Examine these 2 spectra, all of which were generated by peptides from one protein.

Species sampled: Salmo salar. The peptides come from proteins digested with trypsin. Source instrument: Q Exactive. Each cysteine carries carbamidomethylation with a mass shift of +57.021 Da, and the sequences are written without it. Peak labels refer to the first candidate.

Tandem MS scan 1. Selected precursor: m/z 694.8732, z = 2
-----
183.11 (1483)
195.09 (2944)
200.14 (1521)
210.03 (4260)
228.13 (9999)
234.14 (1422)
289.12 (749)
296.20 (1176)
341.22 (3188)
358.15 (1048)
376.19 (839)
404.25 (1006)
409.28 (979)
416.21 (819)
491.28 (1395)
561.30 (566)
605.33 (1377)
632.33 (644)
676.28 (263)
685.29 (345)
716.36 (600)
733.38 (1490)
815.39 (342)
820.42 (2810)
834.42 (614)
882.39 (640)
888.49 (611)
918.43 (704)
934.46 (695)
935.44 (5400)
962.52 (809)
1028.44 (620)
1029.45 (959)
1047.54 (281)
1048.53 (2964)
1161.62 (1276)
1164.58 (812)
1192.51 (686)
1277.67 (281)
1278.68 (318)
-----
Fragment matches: y2+ (234.14) | y4+ (404.25) | y5+ (491.28) | y6+ (605.33) | y7+ (733.38) | y8+ (820.42) | y9+ (935.44) | y10+ (1048.53) | y11+ (1161.62) | b2+ (228.13) | b3+ (341.22) | y7-NH3+ (716.36) | a2+ (200.14)
Plausible peptides:
- INLLN(deam)SQNSGISK (confidence 99%)

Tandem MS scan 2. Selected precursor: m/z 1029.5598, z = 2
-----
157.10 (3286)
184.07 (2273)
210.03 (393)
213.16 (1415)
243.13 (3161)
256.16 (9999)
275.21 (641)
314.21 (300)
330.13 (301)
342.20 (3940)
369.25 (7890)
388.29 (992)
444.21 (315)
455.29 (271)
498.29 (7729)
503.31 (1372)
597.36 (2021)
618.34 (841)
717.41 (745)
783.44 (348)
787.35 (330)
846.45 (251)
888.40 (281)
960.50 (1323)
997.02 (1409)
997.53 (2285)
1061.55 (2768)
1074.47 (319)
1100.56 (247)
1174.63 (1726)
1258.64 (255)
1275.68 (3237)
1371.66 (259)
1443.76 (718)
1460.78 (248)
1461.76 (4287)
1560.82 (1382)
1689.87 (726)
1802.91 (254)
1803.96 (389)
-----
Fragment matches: y2+ (275.21) | y3+ (388.29) | y4+ (503.31) | y5+ (618.34) | y6+ (717.41) | y7+ (846.45) | y8+ (960.50) | y9+ (1061.55) | y10+ (1174.63) | y11+ (1275.68) | y12+ (1461.76) | y13+ (1560.82) | y14+ (1689.87) | b1+ (157.10) | b2+ (256.16) | b3+ (369.25) | b4+ (498.29) | b5+ (597.36) | b6+ (783.44) | y11-NH3+ (1258.64) | y12-H2O+ (1443.76) | internal-VL (213.16) | internal-LE (243.13) | internal-VDD (330.13) | internal-VLE (342.20) | internal-TNEV (444.21)
Plausible peptides:
- (carb)-LVLEVWTLTNEVDDLKK (confidence 90%)

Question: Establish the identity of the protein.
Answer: Leucine-rich repeat-containing protein DDB_G0290503 isoform X1 (LOC106569441, A0ABM3CUI0).